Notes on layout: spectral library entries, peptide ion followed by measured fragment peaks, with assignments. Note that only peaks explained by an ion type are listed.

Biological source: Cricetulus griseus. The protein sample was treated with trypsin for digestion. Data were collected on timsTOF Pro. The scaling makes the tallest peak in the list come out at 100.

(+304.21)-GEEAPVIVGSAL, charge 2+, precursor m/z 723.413
<peaks>
1) (428.244) 2 y5-18
2) (491.281) 2 b2
3) (592.330) 3 a3
4) (602.317) 3 b3-18
5) (620.318) 17 b3
6) (663.361) 4 a4
7) (673.342) 3 b4-18
8) (691.359) 98 b4
9) (788.409) 16 b5
10) (859.486) 2 a6
11) (887.480) 100 b6
12) (1000.565) 32 b7
13) (1099.651) 2 b8
</peaks>
Confidence: 98%